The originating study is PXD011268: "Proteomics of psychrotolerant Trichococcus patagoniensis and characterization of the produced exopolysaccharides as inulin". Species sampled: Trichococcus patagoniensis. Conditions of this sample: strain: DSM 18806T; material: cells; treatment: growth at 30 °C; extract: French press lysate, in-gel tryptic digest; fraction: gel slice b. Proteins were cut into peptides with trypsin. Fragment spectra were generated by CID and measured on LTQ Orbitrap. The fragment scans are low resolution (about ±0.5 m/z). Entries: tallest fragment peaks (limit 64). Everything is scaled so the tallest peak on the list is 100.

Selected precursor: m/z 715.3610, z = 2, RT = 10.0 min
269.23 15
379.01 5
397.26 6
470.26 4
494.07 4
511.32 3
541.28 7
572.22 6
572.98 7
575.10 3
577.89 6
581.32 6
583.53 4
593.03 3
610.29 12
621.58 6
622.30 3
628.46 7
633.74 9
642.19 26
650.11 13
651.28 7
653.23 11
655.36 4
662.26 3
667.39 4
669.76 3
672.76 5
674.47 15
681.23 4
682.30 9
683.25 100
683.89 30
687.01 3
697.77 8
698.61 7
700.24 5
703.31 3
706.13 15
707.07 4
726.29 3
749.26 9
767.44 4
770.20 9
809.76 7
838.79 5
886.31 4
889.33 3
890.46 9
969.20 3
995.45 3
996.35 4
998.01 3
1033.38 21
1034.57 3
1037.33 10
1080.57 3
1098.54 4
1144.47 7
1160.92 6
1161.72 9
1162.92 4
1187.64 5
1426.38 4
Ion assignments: 269.23 b2, 379.01 b3-H2O, 397.26 b3, 581.32 y9 2+, 642.19 b10 2+, 650.11 y10 2+, 653.23 a5, 681.23 b5, 706.13 parent-H2O 2+, 749.26 y6, 886.31 y7, 890.46 b7-H2O, 1033.38 y8, 1034.57 y8 M+1, 1037.33 b8, 1144.47 y9-NH3, 1161.72 y9
Peptide call: MHQFHKVEM[+15.9949]VK
Probability: 99%
Other contenders: nothing close
Mods: oxidation on M9
Formula: C63H100N18O16S2
Monoisotopic mass: 1428.7006 Da
Precursor mass error: +4.8 ppm
Matched intensity: 32%
Bond coverage: 7 of 10
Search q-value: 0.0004
From protein: Serine--tRNA ligase (serS, A0A2T5IIC9)
Residues: 279-289
Stretches of unproven order: K6-E8, M9-V10